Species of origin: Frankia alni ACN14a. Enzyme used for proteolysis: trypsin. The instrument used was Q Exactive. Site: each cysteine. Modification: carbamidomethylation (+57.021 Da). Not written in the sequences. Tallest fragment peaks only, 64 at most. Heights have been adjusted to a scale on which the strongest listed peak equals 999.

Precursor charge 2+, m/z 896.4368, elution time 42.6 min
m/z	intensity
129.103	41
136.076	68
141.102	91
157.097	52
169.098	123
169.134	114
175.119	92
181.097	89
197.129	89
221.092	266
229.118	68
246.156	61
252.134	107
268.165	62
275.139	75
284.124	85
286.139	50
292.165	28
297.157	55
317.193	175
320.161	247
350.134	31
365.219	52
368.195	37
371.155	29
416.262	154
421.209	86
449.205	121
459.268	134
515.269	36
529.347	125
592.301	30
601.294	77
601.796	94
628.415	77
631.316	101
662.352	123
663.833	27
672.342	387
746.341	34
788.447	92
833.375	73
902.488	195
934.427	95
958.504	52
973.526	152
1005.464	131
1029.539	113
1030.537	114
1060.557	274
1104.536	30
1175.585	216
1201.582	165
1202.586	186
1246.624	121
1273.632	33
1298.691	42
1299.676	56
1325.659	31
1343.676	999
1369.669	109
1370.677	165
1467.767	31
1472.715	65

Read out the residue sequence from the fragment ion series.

The neutral mass is 1790.859 Da for the 2+ precursor at m/z 896.4368.

Stepping through the y ions from the C-terminus, beginning from water plus a proton (19.018):
y1 175.119: +156.101 = R
y2 246.156: +71.037 = A
y3 317.193: +71.037 = A
y4 416.262: +99.069 = V
y5 529.347: +113.085 = L/I
y6 628.415: +99.068 = V
y7 788.447: +160.032 = C(+57.02)
y8 902.488: +114.041 = N
y9 973.526: +71.038 = A
y10 1060.557: +87.031 = S
y11 1175.585: +115.028 = D
y12 1246.624: +71.039 = A
y13 1343.676: +97.052 = P
y14 1472.715: +129.039 = E
Remainder from the last y ion to MH+: 319.15 = a gap (could be R + Y, in either order)

b series, read from the N-terminus, starting from a proton (1.007):
b2 221.092: +220.085 = a gap (could be G + Y, in either order)
b3 320.161: +99.069 = V
b4 449.205: +129.044 = E

Together the steps give [gap 220.085]VEPADSANCVLVAAR, with each open stretch written as its mass. Leu and Ile weigh the same, so both are written L.

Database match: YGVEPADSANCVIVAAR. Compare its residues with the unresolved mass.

220.085 Da is YG, whose residues add up to 220.085.
Total: 1790.862 Da calculated, 1790.859 Da from the precursor.

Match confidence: 99%
What each peak is:
129.103 int. GV-CO
136.076 Y immonium
141.102 int. PA-CO
157.097 int. GV
169.098 int. PA
175.119 y1
221.092 b2
229.118 int. VE
246.156 y2
284.124 int. PAD
286.139 int. GVE
292.165 a3
317.193 y3
320.161 b3
371.155 int. PADS
416.262 y4
421.209 a4
449.205 b4
529.347 y5
628.415 y6
663.833 y13-NH3++
672.342 y13++
788.447 y7
902.488 y8
973.526 y9
1060.557 y10
1175.585 y11
1246.624 y12
1325.659 y13-H2O
1343.676 y13
1472.715 y14